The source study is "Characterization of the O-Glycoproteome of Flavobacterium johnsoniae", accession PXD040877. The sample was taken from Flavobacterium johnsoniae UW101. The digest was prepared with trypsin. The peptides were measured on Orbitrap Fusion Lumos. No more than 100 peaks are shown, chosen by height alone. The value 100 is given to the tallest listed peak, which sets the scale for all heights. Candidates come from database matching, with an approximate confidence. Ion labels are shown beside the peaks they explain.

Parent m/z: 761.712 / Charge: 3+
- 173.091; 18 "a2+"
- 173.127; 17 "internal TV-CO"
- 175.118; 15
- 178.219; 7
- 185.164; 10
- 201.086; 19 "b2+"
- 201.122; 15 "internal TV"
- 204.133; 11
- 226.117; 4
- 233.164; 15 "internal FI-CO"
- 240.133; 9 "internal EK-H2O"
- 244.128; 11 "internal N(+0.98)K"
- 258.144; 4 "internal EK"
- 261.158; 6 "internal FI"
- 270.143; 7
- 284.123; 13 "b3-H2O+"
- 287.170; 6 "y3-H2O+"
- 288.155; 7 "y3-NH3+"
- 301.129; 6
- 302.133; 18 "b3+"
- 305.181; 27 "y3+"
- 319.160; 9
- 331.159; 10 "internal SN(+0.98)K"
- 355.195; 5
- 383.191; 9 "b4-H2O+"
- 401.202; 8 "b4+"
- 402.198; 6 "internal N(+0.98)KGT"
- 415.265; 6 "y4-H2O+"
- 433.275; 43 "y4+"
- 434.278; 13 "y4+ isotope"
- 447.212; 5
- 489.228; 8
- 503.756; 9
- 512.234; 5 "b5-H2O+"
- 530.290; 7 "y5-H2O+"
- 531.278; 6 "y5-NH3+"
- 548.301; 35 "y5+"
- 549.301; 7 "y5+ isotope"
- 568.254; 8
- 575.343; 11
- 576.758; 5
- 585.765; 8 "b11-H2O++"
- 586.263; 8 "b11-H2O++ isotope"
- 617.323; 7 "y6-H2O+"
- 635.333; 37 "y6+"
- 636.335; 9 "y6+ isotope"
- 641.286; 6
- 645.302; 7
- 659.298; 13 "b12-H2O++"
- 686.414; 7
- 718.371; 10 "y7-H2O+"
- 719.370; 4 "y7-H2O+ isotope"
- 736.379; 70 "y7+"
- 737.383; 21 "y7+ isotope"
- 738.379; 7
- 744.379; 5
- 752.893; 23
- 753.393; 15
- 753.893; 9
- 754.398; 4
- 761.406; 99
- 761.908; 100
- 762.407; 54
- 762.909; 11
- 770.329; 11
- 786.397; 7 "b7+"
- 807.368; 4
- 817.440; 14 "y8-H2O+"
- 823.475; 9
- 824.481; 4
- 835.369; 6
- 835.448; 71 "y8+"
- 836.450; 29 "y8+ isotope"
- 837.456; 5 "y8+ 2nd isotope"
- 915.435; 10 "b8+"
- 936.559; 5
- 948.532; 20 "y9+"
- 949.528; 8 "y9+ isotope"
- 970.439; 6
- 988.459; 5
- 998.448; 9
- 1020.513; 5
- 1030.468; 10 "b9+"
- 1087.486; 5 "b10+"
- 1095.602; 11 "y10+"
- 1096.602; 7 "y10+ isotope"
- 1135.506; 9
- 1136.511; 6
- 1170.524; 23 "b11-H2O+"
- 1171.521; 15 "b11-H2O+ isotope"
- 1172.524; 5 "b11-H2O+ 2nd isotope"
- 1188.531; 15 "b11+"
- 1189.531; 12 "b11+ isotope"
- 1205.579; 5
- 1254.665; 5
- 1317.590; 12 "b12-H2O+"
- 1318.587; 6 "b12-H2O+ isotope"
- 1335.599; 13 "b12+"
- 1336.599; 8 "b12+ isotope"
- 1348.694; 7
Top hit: AETVEKQEDGTFIVTSN(+0.98)KGTK (prob. 60%)